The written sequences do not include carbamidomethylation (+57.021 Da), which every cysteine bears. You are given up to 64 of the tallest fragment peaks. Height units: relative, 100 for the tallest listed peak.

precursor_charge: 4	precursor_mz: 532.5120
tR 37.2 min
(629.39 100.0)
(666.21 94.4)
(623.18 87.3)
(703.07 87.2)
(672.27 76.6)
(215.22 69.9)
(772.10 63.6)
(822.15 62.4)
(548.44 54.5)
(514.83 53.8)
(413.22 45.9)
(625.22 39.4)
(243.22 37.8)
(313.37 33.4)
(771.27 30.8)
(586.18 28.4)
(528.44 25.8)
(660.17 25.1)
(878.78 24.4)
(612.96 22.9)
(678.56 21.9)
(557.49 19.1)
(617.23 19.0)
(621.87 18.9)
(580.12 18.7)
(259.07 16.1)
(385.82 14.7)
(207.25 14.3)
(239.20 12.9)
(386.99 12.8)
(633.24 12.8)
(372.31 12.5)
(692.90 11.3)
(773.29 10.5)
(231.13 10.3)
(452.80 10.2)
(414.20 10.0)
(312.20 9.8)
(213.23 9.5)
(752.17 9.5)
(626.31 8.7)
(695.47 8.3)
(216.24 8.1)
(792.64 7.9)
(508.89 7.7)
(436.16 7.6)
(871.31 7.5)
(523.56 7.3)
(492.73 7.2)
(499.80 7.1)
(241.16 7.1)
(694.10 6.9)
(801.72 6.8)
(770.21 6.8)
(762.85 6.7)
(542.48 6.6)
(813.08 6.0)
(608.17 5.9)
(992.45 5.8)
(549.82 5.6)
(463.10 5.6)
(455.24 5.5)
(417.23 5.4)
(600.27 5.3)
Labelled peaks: 207.25 y3^2+, 215.22 a2, 243.22 b2, 312.20 y2, 313.37 y5^2+, 372.31 b3, 413.22 y3, 414.20 y3 13C, 452.80 b11^3+, 492.73 y8-H2O^2+, 514.83 y12^3+, 548.44 y13^3+, 580.12 y9^2+ or y14-H2O^3+, 586.18 b5, 608.17 y5-NH3, 625.22 y5, 626.31 y5 13C, 629.39 y10^2+, 672.27 y16^3+, 678.56 b11^2+, 703.07 y11^2+, 752.17 b12^2+, 771.27 y12^2+, 822.15 y13^2+, 878.78 y14^2+
Peptide call: LEELTHFVRDDFPDTHR - 99%
Formula: C94H139N27O30 | Monoisotopic mass: 2126.0181 Da | Explained intensity: 58% | Bonds covered: 11 of 16 | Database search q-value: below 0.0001 | Measured neutral mass: 2126.019 Da | Order not shown by the fragments: V8-D11, P13-D14, H16-R17

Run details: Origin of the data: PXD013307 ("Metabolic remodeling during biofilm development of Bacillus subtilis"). The sample material stems from Bacillus subtilis subsp. subtilis NCIB 3610 = ATCC 6051 = DSM 10. Conditions of this sample: strain: NCIB 3610; material: pellicle biofilm cells; time: 28 h. For digestion, trypsin was used. Fragmentation type: HCD. Fragments were measured at unit resolution, so match them within 0.5 m/z.